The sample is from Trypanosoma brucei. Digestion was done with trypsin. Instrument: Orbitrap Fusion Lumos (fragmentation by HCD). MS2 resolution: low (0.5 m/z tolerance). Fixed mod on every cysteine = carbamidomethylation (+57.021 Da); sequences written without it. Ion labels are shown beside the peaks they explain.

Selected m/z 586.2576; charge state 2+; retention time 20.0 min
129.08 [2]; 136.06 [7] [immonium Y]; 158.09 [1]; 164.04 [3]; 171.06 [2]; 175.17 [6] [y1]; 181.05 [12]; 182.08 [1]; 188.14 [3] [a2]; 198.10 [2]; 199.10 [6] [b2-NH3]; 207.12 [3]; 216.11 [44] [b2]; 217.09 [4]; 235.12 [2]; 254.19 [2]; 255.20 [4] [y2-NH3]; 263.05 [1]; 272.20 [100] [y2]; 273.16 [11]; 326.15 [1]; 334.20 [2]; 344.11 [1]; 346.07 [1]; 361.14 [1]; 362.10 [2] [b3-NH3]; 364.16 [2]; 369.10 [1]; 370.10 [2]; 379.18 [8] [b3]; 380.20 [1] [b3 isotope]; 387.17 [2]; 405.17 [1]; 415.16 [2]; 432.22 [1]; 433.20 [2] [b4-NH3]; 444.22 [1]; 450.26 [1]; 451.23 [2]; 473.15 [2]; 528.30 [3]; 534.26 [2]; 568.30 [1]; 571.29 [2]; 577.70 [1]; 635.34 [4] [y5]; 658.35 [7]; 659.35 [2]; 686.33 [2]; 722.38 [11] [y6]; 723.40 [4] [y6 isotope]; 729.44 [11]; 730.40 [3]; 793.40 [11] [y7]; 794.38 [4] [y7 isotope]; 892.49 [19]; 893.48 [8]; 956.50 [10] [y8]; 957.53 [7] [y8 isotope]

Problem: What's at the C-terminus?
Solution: R = arginine.

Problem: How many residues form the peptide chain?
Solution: Peptide length = 10 residues.

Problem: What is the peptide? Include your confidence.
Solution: SQYASTM[Oxidation]DPR
Assignment confidence: 99%

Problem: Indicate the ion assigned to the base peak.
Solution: The ion y2 gives the peak at m/z 272.20; it corresponds to the last 2 residues (PR), charge 1+.

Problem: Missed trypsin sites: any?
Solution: Count: 0.

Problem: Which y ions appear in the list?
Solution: y1, y2, y5, y6, y7 and y8.

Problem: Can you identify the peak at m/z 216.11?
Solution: m/z 216.11 is due to b2, that is, the first 2 residues (SQ), charge 1+.